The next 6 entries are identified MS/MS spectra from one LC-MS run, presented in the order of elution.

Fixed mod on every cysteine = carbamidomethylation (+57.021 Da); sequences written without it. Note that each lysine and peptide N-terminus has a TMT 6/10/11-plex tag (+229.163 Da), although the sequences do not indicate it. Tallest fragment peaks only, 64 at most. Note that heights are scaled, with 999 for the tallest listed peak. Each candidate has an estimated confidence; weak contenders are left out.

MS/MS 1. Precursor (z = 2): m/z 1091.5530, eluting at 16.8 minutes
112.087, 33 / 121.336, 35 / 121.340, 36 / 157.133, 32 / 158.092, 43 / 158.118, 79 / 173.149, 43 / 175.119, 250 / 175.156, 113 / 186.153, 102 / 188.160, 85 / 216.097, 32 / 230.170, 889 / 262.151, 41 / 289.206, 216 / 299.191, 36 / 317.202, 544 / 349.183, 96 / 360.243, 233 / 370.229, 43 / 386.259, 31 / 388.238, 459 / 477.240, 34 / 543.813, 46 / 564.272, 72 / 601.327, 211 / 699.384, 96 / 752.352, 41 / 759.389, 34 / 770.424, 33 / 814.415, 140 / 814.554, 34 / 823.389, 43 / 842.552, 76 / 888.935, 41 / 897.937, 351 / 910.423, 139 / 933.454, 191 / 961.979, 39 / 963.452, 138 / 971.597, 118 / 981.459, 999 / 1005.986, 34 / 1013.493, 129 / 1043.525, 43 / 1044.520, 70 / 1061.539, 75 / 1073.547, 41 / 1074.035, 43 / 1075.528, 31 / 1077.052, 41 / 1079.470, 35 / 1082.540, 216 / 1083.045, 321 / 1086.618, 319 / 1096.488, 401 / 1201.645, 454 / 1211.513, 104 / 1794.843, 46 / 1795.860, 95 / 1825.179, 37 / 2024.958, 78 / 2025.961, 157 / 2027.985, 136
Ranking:
#1 SAPKEDDASASTSQSSR - 99%
PTMs: only the fixed ones; Error: -0.0 ppm; From protein: Eukaryotic translation initiation factor 4B (Eif4b, Q8BGD9); Organism: Mus musculus
Peak assignments: 112.087: R-NH3 immonium; 158.092: y(1)-NH3; 175.119: y(1); 216.097: SQ internal; 230.170: whole tag; 262.151: y(2); 289.206: a(1); 317.202: b(1); 349.183: y(3); 360.243: a(2); 370.229: b(2)-H2O; 388.238: b(2); 477.240: y(4); 564.272: y(5); 699.384: PKED internal; 752.352: y(7); 759.389: b(11)²⁺; 814.415: PKEDD internal; 814.554: a(4); 823.389: y(8); 842.552: b(4); 888.935: y(15)-H2O²⁺; 897.937: y(15)²⁺; 910.423: y(9); 933.454: y(16)²⁺; 963.452: y(10)-H2O; 971.597: b(5); 981.459: y(10); 1082.540: precursor-H2O²⁺; 1083.045: precursor-NH3²⁺; 1086.618: b(6); 1096.488: y(11); 1201.645: b(7); 1211.513: y(12)

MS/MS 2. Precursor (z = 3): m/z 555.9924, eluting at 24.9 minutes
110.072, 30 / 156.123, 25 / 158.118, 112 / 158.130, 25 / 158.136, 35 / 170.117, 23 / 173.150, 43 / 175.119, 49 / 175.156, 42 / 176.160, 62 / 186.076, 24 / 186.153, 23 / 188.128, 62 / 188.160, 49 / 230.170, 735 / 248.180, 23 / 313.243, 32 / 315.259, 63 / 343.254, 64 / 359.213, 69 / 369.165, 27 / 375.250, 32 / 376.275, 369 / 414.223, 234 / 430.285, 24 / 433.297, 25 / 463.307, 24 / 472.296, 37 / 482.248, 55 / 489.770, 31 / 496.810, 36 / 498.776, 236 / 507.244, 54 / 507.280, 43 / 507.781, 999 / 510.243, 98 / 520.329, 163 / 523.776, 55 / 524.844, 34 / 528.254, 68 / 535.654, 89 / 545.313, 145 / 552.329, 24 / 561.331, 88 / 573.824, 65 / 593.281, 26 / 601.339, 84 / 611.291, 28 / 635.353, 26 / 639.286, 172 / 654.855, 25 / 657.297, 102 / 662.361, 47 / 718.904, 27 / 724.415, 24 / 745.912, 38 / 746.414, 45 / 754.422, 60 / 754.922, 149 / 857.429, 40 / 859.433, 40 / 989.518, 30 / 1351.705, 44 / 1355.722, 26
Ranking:
#1 LSDEKDSGK - 99%
PTMs: only the fixed ones; Error: +0.0 ppm; From protein: Eukaryotic translation initiation factor 5B (Eif5b, Q05D44); Organism: Mus musculus
Peak assignments: 230.170: whole tag; 315.259: a(1); 343.254: b(1); 376.275: y(1); 430.285: b(2); 433.297: y(2); 496.810: y(5)²⁺; 520.329: y(3); 545.313: b(3); 552.329: y(6)-H2O²⁺; 561.331: y(6)²⁺; 573.824: b(6)²⁺; 635.353: y(4); 662.361: y(8)²⁺

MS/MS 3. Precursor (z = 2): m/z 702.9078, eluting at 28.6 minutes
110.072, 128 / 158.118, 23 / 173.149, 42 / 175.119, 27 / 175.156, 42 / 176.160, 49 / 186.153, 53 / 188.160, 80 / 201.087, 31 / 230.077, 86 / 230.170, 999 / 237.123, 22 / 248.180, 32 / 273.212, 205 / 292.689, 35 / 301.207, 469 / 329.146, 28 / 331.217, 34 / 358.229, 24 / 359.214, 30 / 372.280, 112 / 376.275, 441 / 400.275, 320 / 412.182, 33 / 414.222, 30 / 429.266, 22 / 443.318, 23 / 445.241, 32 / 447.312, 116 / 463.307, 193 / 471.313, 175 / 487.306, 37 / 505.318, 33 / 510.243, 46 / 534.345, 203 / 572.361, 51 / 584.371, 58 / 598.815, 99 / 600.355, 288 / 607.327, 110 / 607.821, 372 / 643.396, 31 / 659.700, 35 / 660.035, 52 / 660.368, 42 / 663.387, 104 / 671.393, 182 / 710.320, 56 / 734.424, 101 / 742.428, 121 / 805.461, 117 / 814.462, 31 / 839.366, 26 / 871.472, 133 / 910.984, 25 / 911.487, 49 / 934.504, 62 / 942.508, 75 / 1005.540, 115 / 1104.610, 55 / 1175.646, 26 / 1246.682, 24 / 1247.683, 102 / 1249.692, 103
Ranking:
#1 AVAEAAEASK - 99%
PTMs: only the fixed ones; Error: -1.1 ppm
Peak assignments: 201.087: AE internal; 230.170: whole tag; 273.212: a(1); 301.207: b(1); 372.280: a(2); 376.275: y(1); 400.275: b(2); 443.318: a(3); 463.307: y(2); 471.313: b(3); 534.345: y(3); 572.361: a(4); 600.355: b(4); 643.396: a(5); 663.387: y(4); 671.393: b(5); 734.424: y(5); 742.428: b(6); 805.461: y(6); 871.472: b(7); 934.504: y(7); 942.508: b(8); 1005.540: y(8); 1104.610: y(9)

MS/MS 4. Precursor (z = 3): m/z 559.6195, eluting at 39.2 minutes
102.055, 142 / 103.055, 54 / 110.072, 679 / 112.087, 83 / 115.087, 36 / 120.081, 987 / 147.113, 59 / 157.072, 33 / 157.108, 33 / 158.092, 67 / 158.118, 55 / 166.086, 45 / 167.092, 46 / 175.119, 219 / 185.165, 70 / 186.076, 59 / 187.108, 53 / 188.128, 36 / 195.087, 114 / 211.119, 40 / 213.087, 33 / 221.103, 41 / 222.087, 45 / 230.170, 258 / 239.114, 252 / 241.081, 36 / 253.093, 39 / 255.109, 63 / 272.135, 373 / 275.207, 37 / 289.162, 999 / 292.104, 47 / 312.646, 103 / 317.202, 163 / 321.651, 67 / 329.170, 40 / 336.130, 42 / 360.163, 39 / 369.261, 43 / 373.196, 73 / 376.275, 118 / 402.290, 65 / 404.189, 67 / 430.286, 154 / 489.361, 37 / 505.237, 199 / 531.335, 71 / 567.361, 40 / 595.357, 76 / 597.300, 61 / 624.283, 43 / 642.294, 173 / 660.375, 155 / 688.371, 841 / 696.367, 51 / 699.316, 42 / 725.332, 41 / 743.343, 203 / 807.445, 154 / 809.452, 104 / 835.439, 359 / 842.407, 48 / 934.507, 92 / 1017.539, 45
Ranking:
#1 SLEEFVTHTDNR - 99%
PTMs: only the fixed ones; Error: -0.1 ppm
Peak assignments: 102.055: E immonium; 110.072: H immonium; 112.087: R-NH3 immonium; 120.081: F immonium; 157.108: y(1)-H2O; 158.092: y(1)-NH3; 175.119: y(1); 211.119: TH-CO internal; 221.103: TH-H2O internal; 230.170: whole tag; 239.114: TH internal; 272.135: y(2)-NH3; 289.162: y(2); 312.646: y(5)-H2O²⁺; 317.202: b(1); 321.651: y(5)²⁺; 402.290: a(2); 404.189: y(3); 430.286: b(2); 505.237: y(4); 531.335: a(3); 624.283: y(10)²⁺; 642.294: y(5); 660.375: a(4); 688.371: b(4); 725.332: y(6)-H2O; 743.343: y(6); 807.445: a(5); 835.439: b(5); 842.407: y(7); 934.507: b(6); 1017.539: b(7)-H2O

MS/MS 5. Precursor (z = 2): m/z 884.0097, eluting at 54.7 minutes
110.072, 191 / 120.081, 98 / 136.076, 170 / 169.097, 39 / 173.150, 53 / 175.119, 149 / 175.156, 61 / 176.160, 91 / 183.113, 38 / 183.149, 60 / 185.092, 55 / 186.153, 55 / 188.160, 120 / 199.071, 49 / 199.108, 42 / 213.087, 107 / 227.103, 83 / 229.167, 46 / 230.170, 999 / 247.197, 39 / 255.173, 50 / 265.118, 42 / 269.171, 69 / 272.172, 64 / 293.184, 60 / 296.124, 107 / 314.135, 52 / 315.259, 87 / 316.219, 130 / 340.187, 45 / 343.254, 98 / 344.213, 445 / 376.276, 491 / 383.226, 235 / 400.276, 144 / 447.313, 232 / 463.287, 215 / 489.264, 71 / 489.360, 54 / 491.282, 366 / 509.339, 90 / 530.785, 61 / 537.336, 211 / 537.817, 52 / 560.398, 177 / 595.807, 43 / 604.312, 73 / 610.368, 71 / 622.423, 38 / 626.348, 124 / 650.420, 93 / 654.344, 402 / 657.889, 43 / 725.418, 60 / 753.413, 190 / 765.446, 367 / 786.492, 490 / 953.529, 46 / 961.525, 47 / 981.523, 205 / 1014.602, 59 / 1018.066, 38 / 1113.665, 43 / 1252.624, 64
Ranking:
#1 NFYVEVPELAK - 99%
PTMs: only the fixed ones; Error: +1.6 ppm; From protein: Probable ATP-dependent RNA helicase DDX46 (Ddx46, Q569Z5); Organism: Mus musculus
Peak assignments: 120.081: F immonium; 136.076: Y immonium; 199.108: PE-CO internal; 227.103: PE internal; 230.170: whole tag; 316.219: a(1); 340.187: PEL internal; 344.213: b(1); 376.276: y(1); 447.313: y(2); 463.287: a(2); 491.282: b(2); 560.398: y(3); 626.348: a(3); 654.344: b(3); 725.418: a(4); 753.413: b(4); 786.492: y(5); 953.529: a(6); 981.523: b(6); 1014.602: y(7); 1113.665: y(8)

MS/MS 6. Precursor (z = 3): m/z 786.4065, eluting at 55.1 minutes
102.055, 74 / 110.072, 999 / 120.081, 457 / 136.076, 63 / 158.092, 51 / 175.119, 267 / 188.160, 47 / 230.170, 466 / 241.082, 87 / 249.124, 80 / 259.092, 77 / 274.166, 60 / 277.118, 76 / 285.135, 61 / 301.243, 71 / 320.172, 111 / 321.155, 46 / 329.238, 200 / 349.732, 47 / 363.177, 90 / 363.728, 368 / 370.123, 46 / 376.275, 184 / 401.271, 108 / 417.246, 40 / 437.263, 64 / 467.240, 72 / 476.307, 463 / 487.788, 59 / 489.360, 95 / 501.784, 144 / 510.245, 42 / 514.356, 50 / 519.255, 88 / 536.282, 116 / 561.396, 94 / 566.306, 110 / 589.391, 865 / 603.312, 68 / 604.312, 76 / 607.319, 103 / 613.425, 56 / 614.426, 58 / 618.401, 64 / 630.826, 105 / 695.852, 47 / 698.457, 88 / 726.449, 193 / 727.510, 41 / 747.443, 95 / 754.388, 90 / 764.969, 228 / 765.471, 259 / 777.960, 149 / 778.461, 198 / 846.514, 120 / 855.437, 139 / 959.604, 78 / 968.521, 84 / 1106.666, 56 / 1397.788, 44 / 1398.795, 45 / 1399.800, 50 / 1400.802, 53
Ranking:
#1 VFLHFEEEEITFAPTYR - 99%
PTMs: only the fixed ones; Error: +1.5 ppm; From protein: Phosphatidylinositol 3,4,5-trisphosphate 5-phosphatase 1 (Inpp5d, Q9ES52); Organism: Mus musculus
Peak assignments: 102.055: E immonium; 110.072: H immonium; 120.081: F immonium; 136.076: Y immonium; 158.092: y(1)-NH3; 175.119: y(1); 230.170: whole tag; 241.082: EE-H2O internal; 249.124: TF internal; 259.092: EE internal; 277.118: FE internal; 285.135: HF internal; 301.243: a(1); 320.172: y(2)-H2O; 321.155: y(2)-NH3; 329.238: b(1); 363.728: b(4)²⁺; 437.263: b(5)²⁺; 476.307: b(2); 501.784: b(6)²⁺; 519.255: y(4)-NH3; 536.282: y(4); 561.396: a(3); 566.306: b(7)²⁺; 589.391: b(3); 607.319: y(5); 630.826: b(8)²⁺; 698.457: a(4); 726.449: b(4); 754.388: y(6); 855.437: y(7); 968.521: y(8)

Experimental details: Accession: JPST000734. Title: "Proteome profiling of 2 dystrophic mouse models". The sample material stems from Mus musculus. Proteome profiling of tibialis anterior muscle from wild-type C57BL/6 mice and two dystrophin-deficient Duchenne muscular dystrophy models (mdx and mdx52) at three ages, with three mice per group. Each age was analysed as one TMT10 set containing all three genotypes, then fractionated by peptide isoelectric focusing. Sample conditions: strain: C57BL/6 background; material: tibialis anterior muscle; health: mixed: healthy and Duchenne muscular dystrophy models; multiplexed genotypes: wild type, mdx, mdx52 (3 mice each); fraction: IEF fraction 52. The peptides come from proteins digested with trypsin. The instrument in this experiment was Q Exactive; ions were fragmented by HCD.